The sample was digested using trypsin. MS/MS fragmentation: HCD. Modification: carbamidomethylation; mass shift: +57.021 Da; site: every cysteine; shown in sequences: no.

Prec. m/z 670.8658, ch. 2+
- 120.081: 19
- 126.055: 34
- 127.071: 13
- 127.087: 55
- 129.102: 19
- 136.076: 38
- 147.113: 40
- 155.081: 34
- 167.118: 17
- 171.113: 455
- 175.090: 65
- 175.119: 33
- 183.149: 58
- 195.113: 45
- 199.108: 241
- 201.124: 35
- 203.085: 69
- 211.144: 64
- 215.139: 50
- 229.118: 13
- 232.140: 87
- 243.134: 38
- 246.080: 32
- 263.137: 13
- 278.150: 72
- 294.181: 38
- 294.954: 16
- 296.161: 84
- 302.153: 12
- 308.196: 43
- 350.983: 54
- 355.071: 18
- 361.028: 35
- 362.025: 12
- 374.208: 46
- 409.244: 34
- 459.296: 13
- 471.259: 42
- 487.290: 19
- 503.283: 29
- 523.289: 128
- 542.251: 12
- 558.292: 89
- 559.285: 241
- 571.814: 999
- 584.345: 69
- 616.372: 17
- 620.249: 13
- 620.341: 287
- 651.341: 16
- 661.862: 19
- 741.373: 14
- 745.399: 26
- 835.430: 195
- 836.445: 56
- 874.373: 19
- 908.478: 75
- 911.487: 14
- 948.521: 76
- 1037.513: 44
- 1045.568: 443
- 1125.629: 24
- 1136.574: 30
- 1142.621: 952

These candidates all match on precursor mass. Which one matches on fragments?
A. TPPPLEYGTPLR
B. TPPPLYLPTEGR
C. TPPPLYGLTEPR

Candidate B, TPPPLYLPTEGR.

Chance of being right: 0.99
What each peak is:
136.076  imm(Y)
167.118  internal PP-CO
171.113  a2
175.119  y1
183.149  internal PL-CO
195.113  internal PP
199.108  b2
211.144  internal PL
232.140  y2
278.150  b3-H2O
296.161  b3
308.196  internal PPL
374.208  internal PLY
471.259  internal PPLY
487.290  internal PLYL
523.289  y9++
559.285  y5
571.814  y10++
584.345  internal PPLYL
620.341  y11++
661.862  prec-H2O++
835.430  y7
948.521  y8
1045.568  y9
1142.621  y10